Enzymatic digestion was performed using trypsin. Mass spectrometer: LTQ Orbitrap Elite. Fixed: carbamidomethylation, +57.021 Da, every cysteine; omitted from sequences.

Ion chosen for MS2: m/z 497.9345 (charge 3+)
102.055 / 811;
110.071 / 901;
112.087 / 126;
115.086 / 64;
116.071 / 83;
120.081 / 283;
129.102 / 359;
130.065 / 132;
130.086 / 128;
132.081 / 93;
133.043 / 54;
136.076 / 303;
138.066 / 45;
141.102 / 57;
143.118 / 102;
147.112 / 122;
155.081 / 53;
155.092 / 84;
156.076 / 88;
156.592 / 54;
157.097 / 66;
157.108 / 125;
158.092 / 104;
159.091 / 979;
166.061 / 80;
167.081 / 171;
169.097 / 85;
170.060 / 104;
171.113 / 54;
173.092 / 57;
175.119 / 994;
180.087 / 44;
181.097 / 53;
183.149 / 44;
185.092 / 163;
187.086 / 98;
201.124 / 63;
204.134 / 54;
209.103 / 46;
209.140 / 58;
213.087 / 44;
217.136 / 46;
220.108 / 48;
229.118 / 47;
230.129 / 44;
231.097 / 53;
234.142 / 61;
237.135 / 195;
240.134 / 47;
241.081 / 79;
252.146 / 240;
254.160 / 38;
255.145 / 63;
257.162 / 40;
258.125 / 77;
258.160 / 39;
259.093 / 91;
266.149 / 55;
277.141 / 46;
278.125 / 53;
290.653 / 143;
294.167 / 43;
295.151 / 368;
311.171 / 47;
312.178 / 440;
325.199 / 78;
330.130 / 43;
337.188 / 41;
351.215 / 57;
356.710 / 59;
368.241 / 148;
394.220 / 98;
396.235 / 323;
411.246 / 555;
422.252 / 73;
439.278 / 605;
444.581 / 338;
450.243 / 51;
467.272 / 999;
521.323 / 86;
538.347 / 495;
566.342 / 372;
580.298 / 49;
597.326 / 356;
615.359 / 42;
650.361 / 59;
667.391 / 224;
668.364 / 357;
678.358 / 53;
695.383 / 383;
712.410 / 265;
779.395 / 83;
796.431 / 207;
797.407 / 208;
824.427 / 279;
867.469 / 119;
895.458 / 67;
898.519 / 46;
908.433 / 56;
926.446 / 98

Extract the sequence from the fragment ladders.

The 3+ precursor at m/z 497.9345 corresponds to a neutral mass of 1490.782 Da.

y series, read from the C-terminus, beginning at water plus a proton (19.018):
y1 175.119: +156.101 = R
y2 312.178: +137.059 = H
y3 411.246: +99.068 = V
y4 597.326: +186.080 = W
y5 668.364: +71.038 = A
y6 797.407: +129.043 = E
y7 926.446: +129.039 = E
What remains between the final y ion and the whole peptide (MH+)? 565.34 = residues left unassigned

Reading from the N-terminal end, the b series starts at a proton (1.007):
b2 254.160: +253.153 = a gap that fits P + R (order open)
b3 325.199: +71.039 = A
b4 396.235: +71.036 = A
b5 467.272: +71.037 = A
b6 566.342: +99.070 = V
b7 695.383: +129.041 = E
b8 824.427: +129.044 = E
b9 895.458: +71.031 = A

What the steps support is [253.153 Da]AAAVEEAWVHR; they leave the rest open.

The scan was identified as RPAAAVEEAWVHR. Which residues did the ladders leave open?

RP weighs 253.154, for the gap of 253.153.
Calculated mass 1490.774 Da; observed 1490.782 Da.

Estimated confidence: 99%
Peak annotations:
175.119: y1
312.178: y2
156.592: y2²⁺
411.246: y3
597.326: y4
668.364: y5
797.407: y6
926.446: y7
254.160: b2
325.199: b3
396.235: b4
467.272: b5
234.142: b5²⁺
566.342: b6
695.383: b7
824.427: b8
895.458: b9
157.108: y1-H2O
158.092: y1-NH3
294.167: y2-H2O
295.151: y2-NH3
394.220: y3-NH3
580.298: y4-NH3
290.653: y4-NH3²⁺
779.395: y6-H2O
908.433: y7-H2O
237.135: b2-NH3
450.243: b5-NH3
678.358: b7-NH3
368.241: a4
439.278: a5
538.347: a6
667.391: a7
796.431: a8
867.469: a9
141.102: int(PA-CO)
143.118: int(AV-CO)
169.097: int(PA)
171.113: int(AV)
201.124: int(VE-CO)
229.118: int(VE)
230.129: int(AW-CO)
231.097: int(EE-CO)
240.134: int(PAA)
241.081: int(EE-H2O)
258.125: int(AW)
259.093: int(EE)
311.171: int(PAAA)
330.130: int(EEA)
102.055: immonium E
110.071: immonium H
112.087: immonium R-NH3
159.091: immonium W